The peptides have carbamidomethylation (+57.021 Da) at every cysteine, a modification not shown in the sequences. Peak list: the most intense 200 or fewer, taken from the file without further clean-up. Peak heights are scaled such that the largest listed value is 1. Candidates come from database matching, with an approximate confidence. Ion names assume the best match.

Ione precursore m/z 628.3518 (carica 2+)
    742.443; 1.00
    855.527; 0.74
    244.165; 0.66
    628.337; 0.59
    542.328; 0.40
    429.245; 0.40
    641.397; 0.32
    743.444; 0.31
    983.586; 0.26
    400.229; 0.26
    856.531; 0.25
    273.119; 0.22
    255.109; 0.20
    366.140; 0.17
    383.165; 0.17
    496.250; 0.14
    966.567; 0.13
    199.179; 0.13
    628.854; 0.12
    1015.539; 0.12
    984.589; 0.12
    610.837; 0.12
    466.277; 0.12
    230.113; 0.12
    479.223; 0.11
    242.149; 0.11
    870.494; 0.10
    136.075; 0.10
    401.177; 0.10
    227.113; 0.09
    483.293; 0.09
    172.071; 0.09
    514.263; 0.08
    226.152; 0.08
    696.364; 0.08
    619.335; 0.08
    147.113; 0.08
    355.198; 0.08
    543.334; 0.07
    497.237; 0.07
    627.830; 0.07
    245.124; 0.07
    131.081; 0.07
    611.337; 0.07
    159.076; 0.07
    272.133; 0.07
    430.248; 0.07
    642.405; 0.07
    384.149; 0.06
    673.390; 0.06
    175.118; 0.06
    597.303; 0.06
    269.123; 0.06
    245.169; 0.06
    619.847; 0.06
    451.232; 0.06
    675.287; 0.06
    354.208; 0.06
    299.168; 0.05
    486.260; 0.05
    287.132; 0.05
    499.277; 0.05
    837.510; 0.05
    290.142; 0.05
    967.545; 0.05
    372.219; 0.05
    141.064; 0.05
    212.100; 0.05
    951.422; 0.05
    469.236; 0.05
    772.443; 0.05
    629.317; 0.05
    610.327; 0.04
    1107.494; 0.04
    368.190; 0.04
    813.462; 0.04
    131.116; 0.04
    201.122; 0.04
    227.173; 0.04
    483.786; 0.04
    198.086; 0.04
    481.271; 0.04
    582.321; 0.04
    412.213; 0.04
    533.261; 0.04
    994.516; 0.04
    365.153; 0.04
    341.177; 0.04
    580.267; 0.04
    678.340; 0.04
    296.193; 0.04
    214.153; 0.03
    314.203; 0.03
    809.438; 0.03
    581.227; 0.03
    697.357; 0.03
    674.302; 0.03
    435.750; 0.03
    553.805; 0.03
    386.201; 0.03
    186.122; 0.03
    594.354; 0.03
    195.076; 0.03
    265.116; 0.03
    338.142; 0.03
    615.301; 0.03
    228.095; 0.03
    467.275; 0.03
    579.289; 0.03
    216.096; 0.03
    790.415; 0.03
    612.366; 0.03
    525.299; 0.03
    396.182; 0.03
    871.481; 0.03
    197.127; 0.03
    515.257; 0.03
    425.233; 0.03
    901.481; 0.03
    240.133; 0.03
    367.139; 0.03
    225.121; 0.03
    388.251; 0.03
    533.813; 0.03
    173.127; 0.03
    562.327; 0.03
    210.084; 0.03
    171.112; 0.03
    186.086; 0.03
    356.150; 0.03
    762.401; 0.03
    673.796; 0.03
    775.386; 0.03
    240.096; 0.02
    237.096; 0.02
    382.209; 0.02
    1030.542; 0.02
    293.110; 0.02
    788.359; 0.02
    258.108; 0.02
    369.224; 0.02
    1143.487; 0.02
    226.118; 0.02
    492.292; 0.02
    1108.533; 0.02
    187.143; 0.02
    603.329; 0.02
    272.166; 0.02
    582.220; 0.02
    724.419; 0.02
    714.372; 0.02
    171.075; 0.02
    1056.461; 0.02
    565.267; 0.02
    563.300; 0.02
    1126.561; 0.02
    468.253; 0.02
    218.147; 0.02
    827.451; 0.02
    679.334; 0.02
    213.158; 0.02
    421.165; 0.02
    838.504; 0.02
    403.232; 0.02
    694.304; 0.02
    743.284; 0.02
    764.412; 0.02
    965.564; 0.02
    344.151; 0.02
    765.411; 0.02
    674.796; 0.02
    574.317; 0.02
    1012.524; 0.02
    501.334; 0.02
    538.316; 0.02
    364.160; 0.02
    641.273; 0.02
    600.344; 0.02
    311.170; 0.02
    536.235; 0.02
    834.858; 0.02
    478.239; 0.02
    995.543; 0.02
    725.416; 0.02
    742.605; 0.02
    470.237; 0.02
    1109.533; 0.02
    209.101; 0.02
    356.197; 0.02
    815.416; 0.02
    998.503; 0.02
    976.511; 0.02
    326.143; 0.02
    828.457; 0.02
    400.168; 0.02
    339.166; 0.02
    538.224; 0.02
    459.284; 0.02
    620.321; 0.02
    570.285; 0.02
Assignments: no ion series assigned
Potential peptides: none found
Neutral mass: 1254.689 Da

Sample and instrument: The sample was prepared from Cricetulus griseus. Recorded for this sample: strain: CHO-K1 (monoclonal antibody producing); material: cells; medium: SFM-II; treatment: 37 °C (no shift). Digestion protease: trypsin. Tandem mass spectra were obtained on Orbitrap Eclipse by means of HCD fragmentation.